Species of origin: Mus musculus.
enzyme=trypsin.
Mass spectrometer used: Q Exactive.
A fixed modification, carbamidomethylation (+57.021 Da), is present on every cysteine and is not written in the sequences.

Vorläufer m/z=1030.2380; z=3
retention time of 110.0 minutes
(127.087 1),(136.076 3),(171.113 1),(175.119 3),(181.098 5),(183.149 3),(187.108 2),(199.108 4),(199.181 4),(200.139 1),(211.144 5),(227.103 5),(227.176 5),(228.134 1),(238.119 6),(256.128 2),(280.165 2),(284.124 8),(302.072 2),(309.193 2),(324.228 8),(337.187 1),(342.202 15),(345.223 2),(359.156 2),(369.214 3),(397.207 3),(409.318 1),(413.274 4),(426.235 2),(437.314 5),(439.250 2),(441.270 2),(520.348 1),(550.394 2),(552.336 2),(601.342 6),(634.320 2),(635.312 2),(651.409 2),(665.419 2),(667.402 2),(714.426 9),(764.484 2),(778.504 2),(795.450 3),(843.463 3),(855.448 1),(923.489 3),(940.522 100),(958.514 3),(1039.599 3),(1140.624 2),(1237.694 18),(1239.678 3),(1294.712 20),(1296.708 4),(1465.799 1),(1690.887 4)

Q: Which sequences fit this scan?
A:
#1 LLDVPILLTEQYPEGLGPTVPELGAQGIR - 99%

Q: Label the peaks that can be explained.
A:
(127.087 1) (?),(136.076 3) (immonium Y),(171.113 1) (int. GL),(175.119 3) (y(1)+),(181.098 5) (int. PT-H2O),(183.149 3) (int. PI-CO),(187.108 2) (?),(199.108 4) (int. PT),(199.181 4) (a(2)+),(200.139 1) (?),(211.144 5) (int. PI),(227.103 5) (int. PE),(227.176 5) (b(2)+),(228.134 1) (int. GLG),(238.119 6) (int. GPT-H2O),(256.128 2) (int. GPT),(280.165 2) (?),(284.124 8) (int. PEG),(302.072 2) (?),(309.193 2) (?),(324.228 8) (int. PIL),(337.187 1) (?),(342.202 15) (b(3)+),(345.223 2) (y(3)+),(359.156 2) (int. TEQ),(369.214 3) (int. LGPT),(397.207 3) (int. PEGL),(409.318 1) (?),(413.274 4) (a(4)+),(426.235 2) (?),(437.314 5) (int. PILL),(439.250 2) (?),(441.270 2) (b(4)+),(520.348 1) (?),(550.394 2) (?),(552.336 2) (?),(601.342 6) (y(6)+),(634.320 2) (?),(635.312 2) (?),(651.409 2) (b(6)+),(665.419 2) (?),(667.402 2) (int. PILLTE),(714.426 9) (y(7)+),(764.484 2) (b(7)+),(778.504 2) (?),(795.450 3) (?),(843.463 3) (y(8)+),(855.448 1) (?),(923.489 3) (y(9)-NH3+),(940.522 100) (y(9)+),(958.514 3) (?),(1039.599 3) (y(10)+),(1140.624 2) (y(11)+),(1237.694 18) (y(12)+),(1239.678 3) (?),(1294.712 20) (y(13)+),(1296.708 4) (?),(1465.799 1) (?),(1690.887 4) (?)

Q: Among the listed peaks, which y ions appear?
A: y1, y3, y6, y7, y8, y9, y10, y11, y12 and y13.

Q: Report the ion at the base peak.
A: m/z 940.522 is assigned as y(9)+, that is, the last 9 residues (PELGAQGIR), charge 1+.